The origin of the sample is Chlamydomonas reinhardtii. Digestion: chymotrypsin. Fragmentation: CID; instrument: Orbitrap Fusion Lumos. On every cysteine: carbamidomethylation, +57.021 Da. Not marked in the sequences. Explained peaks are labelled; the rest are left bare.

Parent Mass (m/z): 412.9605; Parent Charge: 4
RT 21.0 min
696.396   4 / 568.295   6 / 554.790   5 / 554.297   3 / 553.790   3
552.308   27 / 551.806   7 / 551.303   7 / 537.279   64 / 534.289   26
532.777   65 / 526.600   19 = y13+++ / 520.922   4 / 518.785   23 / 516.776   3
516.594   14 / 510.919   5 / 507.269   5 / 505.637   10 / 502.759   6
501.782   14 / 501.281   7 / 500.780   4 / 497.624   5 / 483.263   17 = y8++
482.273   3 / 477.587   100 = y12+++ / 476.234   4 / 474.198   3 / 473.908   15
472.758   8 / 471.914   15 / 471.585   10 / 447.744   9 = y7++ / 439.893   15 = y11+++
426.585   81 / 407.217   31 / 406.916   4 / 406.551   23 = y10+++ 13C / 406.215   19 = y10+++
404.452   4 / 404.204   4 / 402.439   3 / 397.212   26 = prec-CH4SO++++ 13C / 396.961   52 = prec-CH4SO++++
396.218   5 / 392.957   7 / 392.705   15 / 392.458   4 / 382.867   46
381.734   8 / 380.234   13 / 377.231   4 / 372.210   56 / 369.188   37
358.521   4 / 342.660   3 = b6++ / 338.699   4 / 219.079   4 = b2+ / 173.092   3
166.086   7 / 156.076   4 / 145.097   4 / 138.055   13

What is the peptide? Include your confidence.
AM(ox)LTNHATDRAIRY
Reliability: 99%
Not ruled out: none

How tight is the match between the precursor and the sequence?
m/z calculated: 412.9611. Resulting error: -1.3 ppm.

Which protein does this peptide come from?
Coatomer subunit beta (CHLRE_04g217921v5, A0A2K3DTG4), residues 195 to 208.